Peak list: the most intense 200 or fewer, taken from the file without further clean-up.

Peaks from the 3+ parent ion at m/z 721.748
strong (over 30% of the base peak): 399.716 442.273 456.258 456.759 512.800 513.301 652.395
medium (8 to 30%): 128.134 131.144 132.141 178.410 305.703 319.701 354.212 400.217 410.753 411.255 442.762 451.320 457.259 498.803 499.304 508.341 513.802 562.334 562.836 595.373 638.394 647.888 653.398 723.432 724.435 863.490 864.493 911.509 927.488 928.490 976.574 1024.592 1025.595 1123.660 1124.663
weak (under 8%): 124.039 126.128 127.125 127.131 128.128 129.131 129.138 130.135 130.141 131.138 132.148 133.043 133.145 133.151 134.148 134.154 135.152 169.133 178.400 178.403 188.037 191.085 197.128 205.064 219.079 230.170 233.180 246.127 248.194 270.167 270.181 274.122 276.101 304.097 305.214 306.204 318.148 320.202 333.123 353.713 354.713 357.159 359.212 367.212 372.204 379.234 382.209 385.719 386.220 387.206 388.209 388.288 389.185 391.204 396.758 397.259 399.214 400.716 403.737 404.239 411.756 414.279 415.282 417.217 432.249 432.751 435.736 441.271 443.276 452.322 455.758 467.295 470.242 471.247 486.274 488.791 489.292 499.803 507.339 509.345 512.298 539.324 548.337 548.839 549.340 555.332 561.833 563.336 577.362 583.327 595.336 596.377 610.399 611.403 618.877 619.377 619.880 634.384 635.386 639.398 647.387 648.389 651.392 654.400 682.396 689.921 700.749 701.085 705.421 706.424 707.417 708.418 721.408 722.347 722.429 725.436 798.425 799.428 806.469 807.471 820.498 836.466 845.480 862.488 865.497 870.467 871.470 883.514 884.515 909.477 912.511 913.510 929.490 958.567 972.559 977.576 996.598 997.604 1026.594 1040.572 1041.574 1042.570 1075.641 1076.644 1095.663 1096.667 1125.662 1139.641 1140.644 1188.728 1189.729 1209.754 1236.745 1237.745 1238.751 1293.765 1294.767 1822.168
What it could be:
  [+304.2071]-HPVC[+57.0215]LLVLGM[+15.9949]AGSGK[+304.2071] - 0.99
PTMs: a TMTpro tag on the N-terminus, carbamidomethylation on C4, oxidation on M10 and a TMTpro tag on K15
Theoretical neutral mass: 2162.2201 Da
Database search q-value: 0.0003
Protein: GPN-loop GTPase 1 (GPN1, Q9HCN4)
Precursor neutral mass: 2162.222 Da
Identified fragments: 456.258 b5++; 512.800 b6++; 399.716 b4++; 456.759 b5++ 13C; 513.301 b6++ 13C; 652.395 y4; 442.273 b1; 723.432 y5; 863.490 y7-CH4SO; 508.341 y2; 562.334 b7++; 400.217 b4++ 13C; 562.836 b7++ 13C; 595.373 y3; 927.488 y7; 638.394 b3; 1024.592 b6; 976.574 y8-CH4SO; 653.398 y4 13C; 319.701 b3++; 513.802 b6++ 13C2; 1123.660 b7; 457.259 b5++ 13C2; 132.141 reporter ion; 864.493 y7-CH4SO 13C; 724.435 y5 13C; 451.320 y1; 1025.595 b6 13C; 911.509 b5; 1124.663 b7 13C; 131.144 reporter ion; 928.490 y7 13C; 128.134 reporter ion; 1040.572 y8; 127.131 reporter ion; 133.145 reporter ion; 131.138 reporter ion; 130.135 reporter ion; 129.131 reporter ion; 443.276 b1 13C; 126.128 reporter ion; 387.206 int. C[+57.0215]LL; 130.141 reporter ion; 132.148 reporter ion; 414.279 a1; 806.469 y6-CH4SO; 129.138 reporter ion; 647.387 b9++; 977.576 y8-CH4SO 13C; 127.125 reporter ion; 1041.574 y8 13C; 133.151 reporter ion; 509.345 y2 13C; 134.154 reporter ion; 128.128 reporter ion; 320.202 b3++ 13C; 357.159 int. PVC[+57.0215]; 134.148 reporter ion; 400.716 b4++ 13C2; 639.398 b3 13C; 563.336 b7++ 13C2; 205.064 int. GM[+15.9949]; 798.425 b4; 318.148 int. LGM[+15.9949]; 912.511 b5 13C; 135.152 reporter ion; 870.467 y6; 274.122 int. C[+57.0215]L; 246.127 int. C[+57.0215]L-CO; 619.377 b8++ 13C; 596.377 y3 13C; 470.242 int. PVC[+57.0215]L; 618.877 b8++; 1237.745 b8 13C; 305.214 tag ion; 1075.641 y9-CH4SO; 807.471 y6-CH4SO 13C; 883.514 a5; 634.384 y4-H2O; 799.428 b4 13C; 610.399 a3; 583.327 int. PVC[+57.0215]LL; 1076.644 y9-CH4SO 13C; 996.598 a6; 1236.745 b8; 871.470 y6 13C; 276.101 int. GM[+15.9949]A; 1026.594 b6 13C2; 452.322 y1 13C; 219.079 int. M[+15.9949]A; 1139.641 y9; 705.421 y5-H2O; 1294.767 b9 13C; 682.396 int. PVC[+57.0215]LLV; 865.497 y7-CH4SO 13C2; 725.436 y5 13C2; 270.181 int. VLG; 929.490 y7 13C2; 191.085 int. M[+15.9949]A-CO; 1125.662 b7 13C2; 169.133 int. PV-CO; 1293.765 b9; 1096.667 a7 13C; 1095.663 a7; 388.209 int. C[+57.0215]LL 13C; 635.386 y4-H2O 13C; 997.604 a6 13C; 389.185 int. LGM[+15.9949]A; 1140.644 y9 13C; 403.737 y6-CH4SO++; 486.274 int. VC[+57.0215]LL; 435.736 y6++; 909.477 y7-H2O; 913.510 b5 13C2; 539.324 b2; 706.424 y5-H2O 13C; 884.515 a5 13C; 270.167 b2++; 577.362 y3-H2O; 415.282 a1 13C; 417.217 int. VLGM[+15.9949]; 1188.728 y10-CH4SO; 133.043 Imm-C(cam); 619.880 b8++ 13C2; 1189.729 y10-CH4SO 13C; 404.239 y6-CH4SO++ 13C; 654.400 y4 13C2; 1238.751 b8 13C2; 197.128 int. PV; 611.403 a3 13C; 333.123 int. GM[+15.9949]AG; 471.247 int. PVC[+57.0215]L 13C; 1042.570 y8 13C2

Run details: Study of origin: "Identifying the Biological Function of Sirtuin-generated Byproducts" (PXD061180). Species: Homo sapiens. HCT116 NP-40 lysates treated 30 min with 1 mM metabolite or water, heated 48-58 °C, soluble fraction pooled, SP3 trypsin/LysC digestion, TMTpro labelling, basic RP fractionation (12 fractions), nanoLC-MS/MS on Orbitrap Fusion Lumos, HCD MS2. Sample details: strain: HCT116; material: cell lysate; extract: soluble fraction after 48-58 °C heat gradient; multiplexed treatments: water control, O-acetyl-ADP-ribose, ADP-ribose, nicotinamide, NAD, AMP (1 mM each). Proteins were digested with trypsin. Recorded with HCD fragmentation (instrument: Orbitrap Fusion Lumos).